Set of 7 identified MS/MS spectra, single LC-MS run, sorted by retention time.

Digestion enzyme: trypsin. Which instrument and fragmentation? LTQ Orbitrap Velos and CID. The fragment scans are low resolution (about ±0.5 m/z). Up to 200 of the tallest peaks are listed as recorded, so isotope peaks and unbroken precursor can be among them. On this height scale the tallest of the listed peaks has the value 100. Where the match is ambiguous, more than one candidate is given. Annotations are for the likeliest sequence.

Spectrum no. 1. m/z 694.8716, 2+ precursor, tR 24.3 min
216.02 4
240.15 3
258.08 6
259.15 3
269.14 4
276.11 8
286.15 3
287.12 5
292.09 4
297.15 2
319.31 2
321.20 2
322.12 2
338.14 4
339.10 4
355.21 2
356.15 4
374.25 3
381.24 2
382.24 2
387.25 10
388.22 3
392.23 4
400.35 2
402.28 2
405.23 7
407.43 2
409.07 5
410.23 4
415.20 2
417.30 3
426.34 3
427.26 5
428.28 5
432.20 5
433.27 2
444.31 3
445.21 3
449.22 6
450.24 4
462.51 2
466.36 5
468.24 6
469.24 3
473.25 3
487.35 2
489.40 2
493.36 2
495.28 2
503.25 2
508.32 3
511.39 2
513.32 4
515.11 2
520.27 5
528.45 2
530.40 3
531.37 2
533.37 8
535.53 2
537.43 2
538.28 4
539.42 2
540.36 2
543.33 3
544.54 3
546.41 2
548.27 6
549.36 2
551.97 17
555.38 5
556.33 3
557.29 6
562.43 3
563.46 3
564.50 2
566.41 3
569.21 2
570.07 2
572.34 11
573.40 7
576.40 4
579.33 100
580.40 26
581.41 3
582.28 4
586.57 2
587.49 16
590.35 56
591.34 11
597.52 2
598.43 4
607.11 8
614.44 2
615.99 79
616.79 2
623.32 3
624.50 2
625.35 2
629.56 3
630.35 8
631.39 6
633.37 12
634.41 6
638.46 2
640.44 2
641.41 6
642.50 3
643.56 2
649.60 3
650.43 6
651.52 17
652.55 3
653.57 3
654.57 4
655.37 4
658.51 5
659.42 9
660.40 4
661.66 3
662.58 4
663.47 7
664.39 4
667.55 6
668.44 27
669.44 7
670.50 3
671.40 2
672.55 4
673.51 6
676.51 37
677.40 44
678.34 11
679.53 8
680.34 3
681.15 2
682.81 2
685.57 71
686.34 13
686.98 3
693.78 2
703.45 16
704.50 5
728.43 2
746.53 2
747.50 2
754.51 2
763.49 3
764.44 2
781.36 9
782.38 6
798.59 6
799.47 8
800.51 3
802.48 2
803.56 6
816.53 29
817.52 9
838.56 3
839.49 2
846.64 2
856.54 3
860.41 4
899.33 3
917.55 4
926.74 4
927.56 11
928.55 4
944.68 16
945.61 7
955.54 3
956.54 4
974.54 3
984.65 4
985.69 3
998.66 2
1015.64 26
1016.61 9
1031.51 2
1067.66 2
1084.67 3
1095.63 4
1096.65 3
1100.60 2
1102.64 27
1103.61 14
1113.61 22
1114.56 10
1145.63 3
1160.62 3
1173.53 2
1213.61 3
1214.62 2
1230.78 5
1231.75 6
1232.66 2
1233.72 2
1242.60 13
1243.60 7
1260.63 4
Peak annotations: 276.11 y2+, 405.23 y3+, 533.37 y4+, 590.35 y5+, 703.45 y6+, 816.53 y7+, 944.68 y8+, 1015.64 y9+, 1102.64 y10+, 551.97 y10++, 587.49 y11++, 615.99 y12++, 651.52 y13++, 287.12 b4+, 374.25 b5+, 445.21 b6+, 799.47 b9+, 856.54 b10+, 984.65 b11+, 1113.61 b12+, 1242.60 b13+, 387.25 y3-H2O+, 572.34 y5-H2O+, 927.56 y8-NH3+, 1084.67 y10-H2O+, 607.11 y12-H2O++, 269.14 b4-H2O+, 356.15 b5-H2O+, 427.26 b6-H2O+, 668.44 b8-H2O+, 781.36 b9-H2O+, 1095.63 b12-H2O+, 685.57 prec-H2O++, 591.34 y5+ 13C, 704.50 y6+ 13C, 800.51 b9+ 13C, 817.52 y7+ 13C, 928.55 y8-NH3+ 13C, 945.61 y8+ 13C, 985.69 b11+ 13C, 1016.61 y9+ 13C, 1103.61 y10+ 13C, 1114.56 b12+ 13C, 1243.60 b13+ 13C
Ranking: {"SAGASAQLLGKEEK": "99%"}
Molecular formula: C58H101N17O22 | Backbone bonds with an ion: 13 of 13 | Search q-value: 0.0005 | Residues the ladder does not order: none

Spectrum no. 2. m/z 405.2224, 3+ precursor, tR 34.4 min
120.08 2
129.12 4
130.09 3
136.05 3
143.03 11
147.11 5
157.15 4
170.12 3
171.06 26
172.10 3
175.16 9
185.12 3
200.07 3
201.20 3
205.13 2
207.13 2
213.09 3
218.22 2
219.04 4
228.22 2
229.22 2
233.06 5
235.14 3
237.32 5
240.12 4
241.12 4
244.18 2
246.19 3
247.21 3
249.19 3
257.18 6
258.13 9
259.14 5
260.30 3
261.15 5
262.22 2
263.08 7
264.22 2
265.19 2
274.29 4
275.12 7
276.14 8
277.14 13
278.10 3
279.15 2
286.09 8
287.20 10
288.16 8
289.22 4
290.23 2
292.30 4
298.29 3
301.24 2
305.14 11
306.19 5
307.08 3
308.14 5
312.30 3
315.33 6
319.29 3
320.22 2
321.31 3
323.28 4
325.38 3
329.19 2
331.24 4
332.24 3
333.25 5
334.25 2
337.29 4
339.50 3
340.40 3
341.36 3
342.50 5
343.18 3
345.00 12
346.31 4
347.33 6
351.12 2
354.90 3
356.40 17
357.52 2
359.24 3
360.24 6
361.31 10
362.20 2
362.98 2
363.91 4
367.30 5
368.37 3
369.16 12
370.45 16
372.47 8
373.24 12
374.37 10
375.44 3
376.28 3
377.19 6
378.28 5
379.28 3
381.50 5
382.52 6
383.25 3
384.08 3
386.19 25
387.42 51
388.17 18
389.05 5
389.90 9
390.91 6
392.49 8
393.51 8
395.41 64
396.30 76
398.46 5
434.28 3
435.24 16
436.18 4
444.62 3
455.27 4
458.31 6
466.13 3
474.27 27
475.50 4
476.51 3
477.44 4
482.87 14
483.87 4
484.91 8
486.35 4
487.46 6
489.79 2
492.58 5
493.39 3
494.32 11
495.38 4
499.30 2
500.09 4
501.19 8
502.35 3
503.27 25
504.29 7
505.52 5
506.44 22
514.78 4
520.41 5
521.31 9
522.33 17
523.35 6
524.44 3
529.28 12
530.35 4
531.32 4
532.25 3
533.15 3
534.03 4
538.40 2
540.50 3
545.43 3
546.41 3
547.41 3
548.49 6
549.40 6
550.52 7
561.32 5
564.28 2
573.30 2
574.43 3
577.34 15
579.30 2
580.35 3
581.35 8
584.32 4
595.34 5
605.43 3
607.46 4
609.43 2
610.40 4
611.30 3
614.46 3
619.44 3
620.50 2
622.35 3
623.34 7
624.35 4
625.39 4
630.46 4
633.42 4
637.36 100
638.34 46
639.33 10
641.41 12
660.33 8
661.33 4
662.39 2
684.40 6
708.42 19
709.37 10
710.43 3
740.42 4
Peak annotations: 175.16 y1+, 474.27 y4+, 287.20 y5++, 356.40 b3+, 641.41 b6+, 435.24 b8++, 357.52 b3+ 13C
Ranking: {"IQNVEGVEVAR": "90%"}
Molecular formula: C51H88N16O18 | Backbone bonds with an ion: 5 of 10 | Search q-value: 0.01 | Residues the ladder does not order: I1-N3, V4-G6, V9-A10

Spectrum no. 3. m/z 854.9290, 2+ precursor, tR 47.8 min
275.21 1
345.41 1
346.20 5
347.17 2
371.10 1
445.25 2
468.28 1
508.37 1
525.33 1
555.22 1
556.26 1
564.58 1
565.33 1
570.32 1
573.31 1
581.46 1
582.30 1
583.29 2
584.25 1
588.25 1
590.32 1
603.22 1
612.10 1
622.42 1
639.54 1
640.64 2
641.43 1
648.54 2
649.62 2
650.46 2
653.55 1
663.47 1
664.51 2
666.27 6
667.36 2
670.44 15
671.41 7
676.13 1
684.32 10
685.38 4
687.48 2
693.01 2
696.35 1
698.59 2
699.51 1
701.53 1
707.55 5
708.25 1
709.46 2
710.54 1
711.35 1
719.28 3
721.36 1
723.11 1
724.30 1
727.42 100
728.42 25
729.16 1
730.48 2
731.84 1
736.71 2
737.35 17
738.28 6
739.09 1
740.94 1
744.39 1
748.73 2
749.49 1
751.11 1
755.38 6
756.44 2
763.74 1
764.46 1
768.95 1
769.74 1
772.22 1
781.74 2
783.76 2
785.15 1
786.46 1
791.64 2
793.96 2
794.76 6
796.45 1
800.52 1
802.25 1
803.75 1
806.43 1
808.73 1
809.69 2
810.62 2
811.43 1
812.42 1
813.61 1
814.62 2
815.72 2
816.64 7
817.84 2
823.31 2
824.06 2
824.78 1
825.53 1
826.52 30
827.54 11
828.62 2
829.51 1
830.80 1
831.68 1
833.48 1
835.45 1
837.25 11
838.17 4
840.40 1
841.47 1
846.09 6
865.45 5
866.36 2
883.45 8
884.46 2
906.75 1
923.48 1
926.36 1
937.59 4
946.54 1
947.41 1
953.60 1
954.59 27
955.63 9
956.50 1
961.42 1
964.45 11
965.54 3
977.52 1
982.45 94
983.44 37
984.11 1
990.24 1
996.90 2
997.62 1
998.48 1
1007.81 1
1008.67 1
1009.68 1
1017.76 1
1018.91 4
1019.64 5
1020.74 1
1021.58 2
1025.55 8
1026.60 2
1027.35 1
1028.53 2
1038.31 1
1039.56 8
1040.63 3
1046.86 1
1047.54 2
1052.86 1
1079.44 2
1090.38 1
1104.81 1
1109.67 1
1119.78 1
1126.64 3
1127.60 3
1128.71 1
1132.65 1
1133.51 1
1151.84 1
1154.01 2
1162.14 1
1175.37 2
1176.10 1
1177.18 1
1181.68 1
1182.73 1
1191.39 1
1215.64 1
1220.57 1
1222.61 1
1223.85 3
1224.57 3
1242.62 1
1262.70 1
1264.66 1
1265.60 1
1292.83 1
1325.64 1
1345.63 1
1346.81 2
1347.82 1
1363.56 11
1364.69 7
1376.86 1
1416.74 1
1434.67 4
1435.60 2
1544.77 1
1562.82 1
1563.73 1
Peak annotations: 346.20 y3+, 445.25 y4+, 670.44 y6+, 727.42 y7+, 826.52 y8+, 954.59 y9+, 1025.55 y10+, 1126.64 y11+, 707.55 y14++, 583.29 b6+, 684.32 b7+, 755.38 b8+, 883.45 b9+, 982.45 b10+, 1039.56 b11+, 1363.56 b14+, 1434.67 b15+, 709.46 y7-H2O+, 937.59 y9-NH3+, 1224.57 y12-NH3+, 666.27 b7-H2O+, 737.35 b8-H2O+, 865.45 b9-H2O+, 964.45 b10-H2O+, 846.09 prec-H2O++, 584.25 b6+ 13C, 667.36 b7-H2O+ 13C, 671.41 y6+ 13C, 685.38 b7+ 13C, 728.42 y7+ 13C, 756.44 b8+ 13C, 827.54 y8+ 13C, 884.46 b9+ 13C, 955.63 y9+ 13C, 983.44 b10+ 13C, 1026.60 y10+ 13C, 1040.63 b11+ 13C, 1364.69 b14+ 13C, 1435.60 b15+ 13C
Ranking: {"[-17.0265]-QAIDGDTAQVGPQVAQK": "99%"}
Molecular formula: C72H117N21O27 | Backbone bonds with an ion: 10 of 16 | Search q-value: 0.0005 | Residues the ladder does not order: Q1-I3, D4-D6, P12-Q13, Q16-K17

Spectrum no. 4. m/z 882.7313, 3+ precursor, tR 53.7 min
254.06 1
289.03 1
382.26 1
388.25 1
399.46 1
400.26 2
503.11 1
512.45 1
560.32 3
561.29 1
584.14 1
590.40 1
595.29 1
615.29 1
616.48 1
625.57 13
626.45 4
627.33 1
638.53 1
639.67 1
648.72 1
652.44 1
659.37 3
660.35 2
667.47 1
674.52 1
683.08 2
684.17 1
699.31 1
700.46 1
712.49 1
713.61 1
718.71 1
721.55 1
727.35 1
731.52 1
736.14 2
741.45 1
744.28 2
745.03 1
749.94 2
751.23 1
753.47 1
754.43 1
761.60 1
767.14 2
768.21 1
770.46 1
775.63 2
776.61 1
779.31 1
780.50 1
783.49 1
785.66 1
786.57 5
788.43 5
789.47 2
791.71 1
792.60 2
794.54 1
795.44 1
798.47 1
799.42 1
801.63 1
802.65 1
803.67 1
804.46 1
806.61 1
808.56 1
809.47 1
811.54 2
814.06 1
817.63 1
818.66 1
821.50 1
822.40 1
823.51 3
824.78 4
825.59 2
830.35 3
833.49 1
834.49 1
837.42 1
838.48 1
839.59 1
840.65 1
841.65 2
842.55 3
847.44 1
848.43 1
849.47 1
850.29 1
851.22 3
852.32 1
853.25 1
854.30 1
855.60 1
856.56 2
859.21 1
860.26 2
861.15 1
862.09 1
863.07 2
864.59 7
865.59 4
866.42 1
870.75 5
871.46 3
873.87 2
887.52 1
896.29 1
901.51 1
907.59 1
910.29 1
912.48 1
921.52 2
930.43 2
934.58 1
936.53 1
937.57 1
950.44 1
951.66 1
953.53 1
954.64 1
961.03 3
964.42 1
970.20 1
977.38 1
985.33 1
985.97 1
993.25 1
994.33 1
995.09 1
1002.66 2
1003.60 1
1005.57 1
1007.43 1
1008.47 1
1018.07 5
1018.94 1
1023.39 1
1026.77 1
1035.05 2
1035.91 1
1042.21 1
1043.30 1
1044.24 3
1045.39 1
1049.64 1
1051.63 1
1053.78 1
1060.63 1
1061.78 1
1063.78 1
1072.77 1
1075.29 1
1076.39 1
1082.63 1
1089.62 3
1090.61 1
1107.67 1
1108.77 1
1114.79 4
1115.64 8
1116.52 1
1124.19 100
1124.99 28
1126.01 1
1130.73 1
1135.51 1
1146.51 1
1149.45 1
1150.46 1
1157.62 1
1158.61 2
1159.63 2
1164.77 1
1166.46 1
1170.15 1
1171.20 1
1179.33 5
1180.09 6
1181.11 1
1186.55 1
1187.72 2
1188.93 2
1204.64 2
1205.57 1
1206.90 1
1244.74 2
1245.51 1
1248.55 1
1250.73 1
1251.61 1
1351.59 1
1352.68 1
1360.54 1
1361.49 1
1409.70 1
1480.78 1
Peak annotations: 560.32 y5+, 659.37 y6+, 788.43 y7+, 1002.66 y9+, 1089.62 y10+, 961.03 y17++, 1018.07 y18++, 1124.19 y20++, 792.60 y21+++, 830.35 y22+++, 1044.24 b19++, 871.46 b16-H2O++, 561.29 y5+ 13C, 660.35 y6+ 13C, 789.47 y7+ 13C, 1003.60 y9+ 13C, 1090.61 y10+ 13C
Ranking: {"GTLQPDNTHSDEFDSDVEVGDLQK": "99%"}
Molecular formula: C110H168N30O46 | Backbone bonds with an ion: 10 of 23 | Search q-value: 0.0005 | Residues the ladder does not order: G1-T2, P5-D6, T8-D14, D16-V17, G20-K24

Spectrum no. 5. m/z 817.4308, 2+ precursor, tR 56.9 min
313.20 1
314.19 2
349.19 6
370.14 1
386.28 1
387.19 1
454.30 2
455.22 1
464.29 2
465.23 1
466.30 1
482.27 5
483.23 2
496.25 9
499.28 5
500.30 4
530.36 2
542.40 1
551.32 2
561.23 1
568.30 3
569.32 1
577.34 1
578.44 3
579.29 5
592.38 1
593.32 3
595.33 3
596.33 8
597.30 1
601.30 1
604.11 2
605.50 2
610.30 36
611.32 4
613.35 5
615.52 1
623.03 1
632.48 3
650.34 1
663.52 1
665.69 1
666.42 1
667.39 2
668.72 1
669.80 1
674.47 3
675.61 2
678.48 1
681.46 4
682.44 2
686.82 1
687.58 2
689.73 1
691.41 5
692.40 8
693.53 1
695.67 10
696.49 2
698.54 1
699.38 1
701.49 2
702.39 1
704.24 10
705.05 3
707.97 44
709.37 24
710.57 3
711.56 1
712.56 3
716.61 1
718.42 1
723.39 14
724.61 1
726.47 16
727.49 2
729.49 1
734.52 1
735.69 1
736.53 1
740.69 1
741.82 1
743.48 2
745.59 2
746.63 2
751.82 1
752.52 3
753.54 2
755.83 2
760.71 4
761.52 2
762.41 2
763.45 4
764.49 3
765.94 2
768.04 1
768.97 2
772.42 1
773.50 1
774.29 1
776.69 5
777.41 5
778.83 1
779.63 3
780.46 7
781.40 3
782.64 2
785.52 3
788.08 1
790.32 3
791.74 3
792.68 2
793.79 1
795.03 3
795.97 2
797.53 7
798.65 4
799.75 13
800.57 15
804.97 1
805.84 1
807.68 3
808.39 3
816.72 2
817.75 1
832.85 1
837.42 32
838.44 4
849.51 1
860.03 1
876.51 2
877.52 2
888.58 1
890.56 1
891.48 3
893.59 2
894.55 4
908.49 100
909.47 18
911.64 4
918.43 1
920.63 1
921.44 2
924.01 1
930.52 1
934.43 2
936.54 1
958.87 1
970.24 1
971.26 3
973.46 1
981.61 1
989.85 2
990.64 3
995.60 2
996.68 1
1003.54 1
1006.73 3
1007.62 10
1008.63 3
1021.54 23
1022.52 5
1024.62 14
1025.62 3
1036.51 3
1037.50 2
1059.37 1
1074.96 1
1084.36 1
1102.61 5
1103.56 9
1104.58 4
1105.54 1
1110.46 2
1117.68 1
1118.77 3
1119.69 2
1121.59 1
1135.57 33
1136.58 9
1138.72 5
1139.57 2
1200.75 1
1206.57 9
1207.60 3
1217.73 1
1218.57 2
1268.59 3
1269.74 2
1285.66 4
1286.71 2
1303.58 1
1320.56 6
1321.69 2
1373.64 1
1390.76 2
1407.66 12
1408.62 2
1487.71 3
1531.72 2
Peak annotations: 349.19 y3+, 496.25 y4+, 610.30 y5+, 723.39 y6+, 837.42 y7+, 908.49 y8+, 1021.54 y9+, 1135.57 y10+, 568.30 y10++, 1206.57 y11+, 1407.66 y13+, 704.24 y13++, 499.28 b5+, 613.35 b6+, 726.47 b7+, 797.53 b8+, 911.64 b9+, 1024.62 b10+, 1138.72 b11+, 1285.66 b12+, 1487.71 b14+, 593.32 y5-NH3+, 891.48 y8-NH3+, 1390.76 y13-NH3+, 482.27 b5-NH3+, 595.33 b6-H2O+, 596.33 b6-NH3+, 709.37 b7-NH3+, 780.46 b8-NH3+, 894.55 b9-NH3+, 1007.62 b10-NH3+, 1268.59 b12-NH3+, 483.23 b5-NH3+ 13C, 597.30 b6-NH3+ 13C, 611.32 y5+ 13C, 727.49 b7+ 13C, 781.40 b8-NH3+ 13C, 798.65 b8+ 13C, 838.44 y7+ 13C, 909.47 y8+ 13C, 1008.63 b10-NH3+ 13C, 1022.52 y9+ 13C, 1025.62 b10+ 13C, 1136.58 y10+ 13C, 1139.57 b11+ 13C, 1207.60 y11+ 13C, 1269.74 b12-NH3+ 13C, 1286.71 b12+ 13C, 1408.62 y13+ 13C
Ranking: {"LLSNANIANINFSDK": "99%"}
Molecular formula: C71H116N20O24 | Backbone bonds with an ion: 11 of 14 | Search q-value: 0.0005 | Residues the ladder does not order: S3-N4, S13-D14

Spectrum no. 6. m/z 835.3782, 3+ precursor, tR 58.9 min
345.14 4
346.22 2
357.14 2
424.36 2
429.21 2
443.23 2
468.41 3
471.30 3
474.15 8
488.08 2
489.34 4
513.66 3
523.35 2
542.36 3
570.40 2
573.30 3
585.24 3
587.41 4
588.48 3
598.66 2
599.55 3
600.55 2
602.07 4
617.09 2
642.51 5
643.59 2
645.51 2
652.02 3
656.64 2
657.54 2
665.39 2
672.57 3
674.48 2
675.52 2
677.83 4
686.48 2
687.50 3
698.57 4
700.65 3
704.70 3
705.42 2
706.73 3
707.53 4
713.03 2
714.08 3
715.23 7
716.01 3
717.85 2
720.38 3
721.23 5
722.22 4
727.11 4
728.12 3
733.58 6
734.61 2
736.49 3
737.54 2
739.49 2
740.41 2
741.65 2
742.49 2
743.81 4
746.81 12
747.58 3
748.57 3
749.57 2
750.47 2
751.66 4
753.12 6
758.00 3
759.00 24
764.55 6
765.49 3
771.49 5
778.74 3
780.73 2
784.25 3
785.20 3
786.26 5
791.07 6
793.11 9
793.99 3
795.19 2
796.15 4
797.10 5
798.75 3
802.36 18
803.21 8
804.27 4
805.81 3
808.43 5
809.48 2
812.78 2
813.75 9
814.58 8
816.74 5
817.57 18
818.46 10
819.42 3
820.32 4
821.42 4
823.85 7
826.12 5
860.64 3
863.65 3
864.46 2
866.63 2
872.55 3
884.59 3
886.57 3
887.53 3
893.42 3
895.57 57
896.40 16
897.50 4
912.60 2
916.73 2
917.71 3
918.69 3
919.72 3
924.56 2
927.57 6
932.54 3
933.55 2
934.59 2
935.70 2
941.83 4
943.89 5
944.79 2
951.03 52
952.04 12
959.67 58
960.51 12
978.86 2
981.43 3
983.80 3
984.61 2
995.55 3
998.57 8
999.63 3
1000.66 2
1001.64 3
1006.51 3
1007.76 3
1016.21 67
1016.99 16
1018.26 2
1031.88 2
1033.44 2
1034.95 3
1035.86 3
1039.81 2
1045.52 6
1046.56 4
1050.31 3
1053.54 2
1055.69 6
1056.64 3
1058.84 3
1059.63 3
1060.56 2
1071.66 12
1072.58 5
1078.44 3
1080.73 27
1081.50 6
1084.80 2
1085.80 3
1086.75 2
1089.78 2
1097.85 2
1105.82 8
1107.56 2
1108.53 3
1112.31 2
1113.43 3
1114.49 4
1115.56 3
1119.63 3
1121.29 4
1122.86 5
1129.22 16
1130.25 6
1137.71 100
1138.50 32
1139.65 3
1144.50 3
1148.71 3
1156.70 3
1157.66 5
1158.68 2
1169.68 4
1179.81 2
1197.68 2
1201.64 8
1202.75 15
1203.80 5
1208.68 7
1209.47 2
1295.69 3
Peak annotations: 895.57 y14++, 959.67 y15++, 1016.21 y16++, 1080.73 y17++, 1137.71 y18++, 759.00 y18+++, 345.14 b3+, 474.15 b4+, 1071.66 y17-H2O++, 802.36 a7+ or y19+++
Ranking: {"VMNELQDM[+15.9949]DESHYYMITQLK": "99%"}
Molecular formula: C107H166N26O37S3 | Backbone bonds with an ion: 5 of 19 | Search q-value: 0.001 | Residues the ladder does not order: V1-M2, D7-K20

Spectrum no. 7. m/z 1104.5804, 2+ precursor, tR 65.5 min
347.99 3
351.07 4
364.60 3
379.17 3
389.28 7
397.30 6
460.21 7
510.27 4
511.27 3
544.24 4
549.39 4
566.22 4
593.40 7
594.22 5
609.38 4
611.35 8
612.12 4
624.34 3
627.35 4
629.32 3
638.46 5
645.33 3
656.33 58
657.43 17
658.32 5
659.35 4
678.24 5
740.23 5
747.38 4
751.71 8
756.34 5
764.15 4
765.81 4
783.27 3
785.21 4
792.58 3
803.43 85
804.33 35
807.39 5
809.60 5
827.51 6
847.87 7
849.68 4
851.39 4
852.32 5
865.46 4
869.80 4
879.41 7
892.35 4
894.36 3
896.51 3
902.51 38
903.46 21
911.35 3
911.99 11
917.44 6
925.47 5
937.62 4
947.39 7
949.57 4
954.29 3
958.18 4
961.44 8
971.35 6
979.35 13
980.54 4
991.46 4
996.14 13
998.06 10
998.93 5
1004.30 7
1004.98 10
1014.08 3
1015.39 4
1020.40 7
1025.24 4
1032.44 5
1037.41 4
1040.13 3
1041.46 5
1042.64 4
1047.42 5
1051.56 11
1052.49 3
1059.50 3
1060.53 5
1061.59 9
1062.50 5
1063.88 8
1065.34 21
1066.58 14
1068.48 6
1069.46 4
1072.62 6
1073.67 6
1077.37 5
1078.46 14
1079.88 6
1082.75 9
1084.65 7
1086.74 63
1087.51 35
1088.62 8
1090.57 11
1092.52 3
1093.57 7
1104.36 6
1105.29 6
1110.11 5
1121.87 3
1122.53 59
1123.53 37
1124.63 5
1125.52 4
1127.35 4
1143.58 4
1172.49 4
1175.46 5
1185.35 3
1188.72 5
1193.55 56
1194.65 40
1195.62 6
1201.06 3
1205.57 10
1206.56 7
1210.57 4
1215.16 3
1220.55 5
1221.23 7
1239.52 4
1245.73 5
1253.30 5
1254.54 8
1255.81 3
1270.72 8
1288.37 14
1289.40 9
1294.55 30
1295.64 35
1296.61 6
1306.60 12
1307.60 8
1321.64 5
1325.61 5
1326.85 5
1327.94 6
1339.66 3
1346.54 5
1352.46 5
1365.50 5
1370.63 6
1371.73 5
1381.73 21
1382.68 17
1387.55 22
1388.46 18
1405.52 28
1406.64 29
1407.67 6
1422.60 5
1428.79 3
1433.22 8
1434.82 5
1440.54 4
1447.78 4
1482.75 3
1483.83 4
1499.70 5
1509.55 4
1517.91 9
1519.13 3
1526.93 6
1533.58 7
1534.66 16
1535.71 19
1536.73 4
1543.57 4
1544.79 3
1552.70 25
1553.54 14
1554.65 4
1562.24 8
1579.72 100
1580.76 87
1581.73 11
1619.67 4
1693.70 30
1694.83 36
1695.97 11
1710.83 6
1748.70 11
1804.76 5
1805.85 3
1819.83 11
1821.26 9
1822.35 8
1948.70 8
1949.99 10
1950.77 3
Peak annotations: 389.28 y3+, 460.21 y4+, 656.33 y6+, 803.43 y7+, 902.51 y8+, 1065.34 y9+, 1122.53 y10+, 1193.55 y11+, 1294.55 y12+, 1381.73 y13+, 1482.75 y14+, 1579.72 y15+, 1693.70 y16+, 1004.98 y19++, 629.32 b6+, 1015.39 b10+, 1143.58 b12+, 1306.60 b13+, 1405.52 b14+, 1552.70 b15+, 1748.70 b17+, 1819.83 b18+, 1068.48 b11-H2O+, 1288.37 b13-H2O+, 1387.55 b14-H2O+, 1534.66 b15-H2O+, 1535.71 b15-NH3+, 657.43 y6+ 13C, 804.33 y7+ 13C, 903.46 y8+ 13C, 1123.53 y10+ 13C, 1194.65 y11+ 13C, 1289.40 b13-H2O+ 13C, 1307.60 b13+ 13C, 1382.68 y13+ 13C, 1388.46 b14-H2O+ 13C, 1406.64 b14+ 13C, 1536.73 b15-NH3+ 13C, 1553.54 b15+ 13C, 1580.76 y15+ 13C, 1694.83 y16+ 13C
Ranking: {"SISVQNPTSTAGYVFPVAELK": "99%"}
Molecular formula: C100H158N24O32 | Backbone bonds with an ion: 14 of 20 | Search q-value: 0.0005 | Residues the ladder does not order: S1-I2, S3-Q5, P16-V17, E19-K21